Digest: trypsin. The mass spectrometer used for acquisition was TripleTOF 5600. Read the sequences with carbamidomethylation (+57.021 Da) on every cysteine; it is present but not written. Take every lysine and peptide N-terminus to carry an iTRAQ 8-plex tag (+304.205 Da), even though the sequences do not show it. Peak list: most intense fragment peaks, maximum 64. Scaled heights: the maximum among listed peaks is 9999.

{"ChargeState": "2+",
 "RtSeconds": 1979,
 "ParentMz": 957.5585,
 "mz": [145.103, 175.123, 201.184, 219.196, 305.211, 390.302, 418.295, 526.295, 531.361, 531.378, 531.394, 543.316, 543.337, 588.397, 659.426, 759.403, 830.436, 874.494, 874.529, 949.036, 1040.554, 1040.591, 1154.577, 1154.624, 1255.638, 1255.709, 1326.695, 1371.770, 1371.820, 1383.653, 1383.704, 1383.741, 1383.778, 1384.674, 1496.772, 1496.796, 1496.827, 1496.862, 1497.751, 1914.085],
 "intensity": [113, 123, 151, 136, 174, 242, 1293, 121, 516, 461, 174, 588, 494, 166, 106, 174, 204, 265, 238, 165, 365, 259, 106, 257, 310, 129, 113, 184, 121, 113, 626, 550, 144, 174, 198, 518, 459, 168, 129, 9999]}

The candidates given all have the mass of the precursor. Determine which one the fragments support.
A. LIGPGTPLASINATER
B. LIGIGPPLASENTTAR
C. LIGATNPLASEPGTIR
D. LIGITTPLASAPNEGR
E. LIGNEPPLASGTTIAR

Candidate C, LIGATNPLASEPGTIR. Matched b and y ions by option: 6 for A, 6 for B, 14 for C, 6 for D and 6 for E.

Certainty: 99%
Annotated peaks: tag ion (305.211) | a1 (390.302) | b1 (418.295) | y5-NH3 (526.295) | b2 (531.378) | y5 (543.316) | b3 (588.397) | b4 (659.426) | y7 (759.403) | y8 (830.436) | b6 (874.529) | precursor-NH3++ (949.036) | y10 (1040.591) | y11 (1154.624) | y13 (1326.695) | b11 (1371.770) | y14 (1383.741) | y15 (1496.796) | precursor (1914.085)